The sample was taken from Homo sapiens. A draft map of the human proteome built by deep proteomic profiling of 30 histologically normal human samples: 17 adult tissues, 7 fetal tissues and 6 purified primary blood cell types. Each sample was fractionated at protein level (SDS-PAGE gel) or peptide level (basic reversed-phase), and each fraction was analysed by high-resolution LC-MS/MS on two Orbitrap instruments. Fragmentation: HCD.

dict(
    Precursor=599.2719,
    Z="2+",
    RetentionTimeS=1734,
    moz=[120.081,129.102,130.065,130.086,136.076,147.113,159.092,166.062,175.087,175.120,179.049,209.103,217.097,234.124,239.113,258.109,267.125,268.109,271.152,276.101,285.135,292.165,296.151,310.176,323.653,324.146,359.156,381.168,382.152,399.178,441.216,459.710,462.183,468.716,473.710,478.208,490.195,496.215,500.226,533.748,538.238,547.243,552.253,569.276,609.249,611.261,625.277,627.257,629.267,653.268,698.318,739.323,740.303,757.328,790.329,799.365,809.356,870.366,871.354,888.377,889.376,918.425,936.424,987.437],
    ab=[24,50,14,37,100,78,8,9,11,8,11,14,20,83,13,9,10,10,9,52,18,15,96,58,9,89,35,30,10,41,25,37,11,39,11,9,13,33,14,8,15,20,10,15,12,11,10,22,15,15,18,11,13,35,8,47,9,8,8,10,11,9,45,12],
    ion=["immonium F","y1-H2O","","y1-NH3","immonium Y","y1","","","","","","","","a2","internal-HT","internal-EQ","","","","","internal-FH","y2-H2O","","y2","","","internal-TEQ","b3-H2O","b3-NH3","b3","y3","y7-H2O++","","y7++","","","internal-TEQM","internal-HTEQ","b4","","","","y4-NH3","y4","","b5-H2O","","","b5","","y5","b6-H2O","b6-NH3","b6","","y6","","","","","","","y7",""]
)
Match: NFHTEQMYK
Certainty: 0.99
Could also be: none found
Formula: C53H76N14O16S
Precursor error: +0.7 ppm
Explained intensity: 63%
Backbone bonds with an ion: 7 of 8
Source protein: Actin-related protein 2/3 complex subunit 4 (ARPC4, P59998)
Protein's organism: Homo sapiens
Residues the ladder does not order: N1-F2